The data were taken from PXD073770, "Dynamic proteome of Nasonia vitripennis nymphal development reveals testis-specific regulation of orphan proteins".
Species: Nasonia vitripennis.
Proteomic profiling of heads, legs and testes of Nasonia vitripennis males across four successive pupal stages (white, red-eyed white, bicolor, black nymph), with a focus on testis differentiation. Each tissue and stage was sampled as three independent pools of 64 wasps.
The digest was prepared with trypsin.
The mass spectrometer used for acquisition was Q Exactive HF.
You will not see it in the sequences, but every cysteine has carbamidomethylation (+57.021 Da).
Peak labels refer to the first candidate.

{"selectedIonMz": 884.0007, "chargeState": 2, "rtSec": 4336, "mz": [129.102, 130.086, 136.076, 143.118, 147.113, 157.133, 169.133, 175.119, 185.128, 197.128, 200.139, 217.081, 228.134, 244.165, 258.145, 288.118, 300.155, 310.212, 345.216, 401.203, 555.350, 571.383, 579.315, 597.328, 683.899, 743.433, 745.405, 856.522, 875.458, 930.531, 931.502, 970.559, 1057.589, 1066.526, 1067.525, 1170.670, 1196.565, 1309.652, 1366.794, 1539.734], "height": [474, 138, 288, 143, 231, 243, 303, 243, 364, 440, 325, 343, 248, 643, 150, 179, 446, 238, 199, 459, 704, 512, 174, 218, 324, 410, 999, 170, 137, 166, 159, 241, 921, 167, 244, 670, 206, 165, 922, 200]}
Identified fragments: 129.102 = y1-H2O | 130.086 = y1-NH3 | 147.113 = y1 | 157.133 = a2 | 169.133 = internal PV-CO | 185.128 = b2 | 197.128 = internal PV | 200.139 = internal NI-CO | 217.081 = internal DT | 228.134 = internal NI | 244.165 = y2 | 288.118 = internal ADT | 300.155 = b3 | 310.212 = internal PVI | 345.216 = y3 | 401.203 = b4 | 555.350 = y5 | 579.315 = b6-H2O | 597.328 = b6 | 683.899 = y13++ | 743.433 = y7 | 856.522 = y8 | 970.559 = y9 | 1057.589 = y10 | 1170.670 = y11 | 1366.794 = y13
Proposed peptide: IADTPVISNISTPLTPK
Confidence in the match: very strong, 99%
Other contenders: none
Molecular formula: C79H135N19O26; Share of listed intensity explained: 73%; Cleavages seen: 12 of 16; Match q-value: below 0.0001; Protein's organism: Nasonia vitripennis; Residues whose order the peaks leave open: I1-A2, P5-V6, S11-T12, P13-L14